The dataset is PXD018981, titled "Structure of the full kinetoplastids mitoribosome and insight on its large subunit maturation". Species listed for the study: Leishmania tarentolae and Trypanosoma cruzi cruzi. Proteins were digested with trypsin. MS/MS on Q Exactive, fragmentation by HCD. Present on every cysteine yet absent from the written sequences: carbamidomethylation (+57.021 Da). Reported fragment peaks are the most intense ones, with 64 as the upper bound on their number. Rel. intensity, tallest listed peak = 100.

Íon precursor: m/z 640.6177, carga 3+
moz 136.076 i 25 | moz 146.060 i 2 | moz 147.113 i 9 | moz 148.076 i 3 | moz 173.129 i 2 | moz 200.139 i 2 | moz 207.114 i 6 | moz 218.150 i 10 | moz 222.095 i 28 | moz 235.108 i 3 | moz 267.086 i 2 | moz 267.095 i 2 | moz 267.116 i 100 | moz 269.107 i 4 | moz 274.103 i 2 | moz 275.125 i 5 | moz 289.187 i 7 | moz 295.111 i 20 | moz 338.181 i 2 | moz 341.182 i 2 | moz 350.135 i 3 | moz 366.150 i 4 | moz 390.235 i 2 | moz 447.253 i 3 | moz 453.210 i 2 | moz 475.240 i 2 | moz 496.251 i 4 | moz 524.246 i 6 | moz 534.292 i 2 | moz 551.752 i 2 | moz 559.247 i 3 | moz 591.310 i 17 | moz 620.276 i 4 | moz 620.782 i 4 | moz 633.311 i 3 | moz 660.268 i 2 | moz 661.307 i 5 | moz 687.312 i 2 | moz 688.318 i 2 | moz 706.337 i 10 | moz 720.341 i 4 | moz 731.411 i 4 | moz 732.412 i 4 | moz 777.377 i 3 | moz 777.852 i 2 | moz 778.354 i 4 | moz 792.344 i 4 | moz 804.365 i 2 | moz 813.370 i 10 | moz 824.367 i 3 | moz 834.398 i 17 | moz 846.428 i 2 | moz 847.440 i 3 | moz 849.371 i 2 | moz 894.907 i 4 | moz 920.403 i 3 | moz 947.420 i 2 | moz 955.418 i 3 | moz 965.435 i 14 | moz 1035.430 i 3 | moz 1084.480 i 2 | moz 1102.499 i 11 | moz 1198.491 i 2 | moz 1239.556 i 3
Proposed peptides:
- MYADSIHHMGAN(deam)GSGTAAK, probability 99%
Calculated mass: 1918.8302 Da
Precursor error: +0.6 ppm
Share of listed intensity explained: 78%
Cleavages seen: 17 of 18
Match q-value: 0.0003
From protein: Dehydrogenase-like protein (LtaPh_2510800, A0A640KNF0)
Measured neutral mass: 1918.831 Da
Stretches of unproven order: S5-I6
Peak assignments: 147.11 y1, 218.15 y2, 289.19 y3, 390.24 y4, 447.25 y5, 534.29 y6, 591.31 y7, 706.34 y8, 777.38 y9, 834.40 y10, 965.44 y11, 1102.50 y12, 551.75 y12²⁺, 1239.56 y13, 620.28 y13²⁺, 720.34 y15²⁺, 777.85 y16²⁺, 813.37 y17²⁺, 894.91 y18²⁺, 295.11 b2, 366.15 b3, 955.42 b8, 200.14 y2-H2O, 688.32 y8-H2O, 947.42 y11-H2O, 1084.48 y12-H2O, 804.37 y17-H2O²⁺, 267.12 a2, 207.11 internal YA-CO, 235.11 internal YA, 269.11 internal HM, 274.10 internal ADS, 275.13 internal HH, 338.18 internal SIH, 350.14 internal YAD, 453.21 internal DSIH, 475.24 internal SIHH, 136.08 Imm-Y, 620.78 y13²⁺ M+1, 778.35 y16²⁺ M+1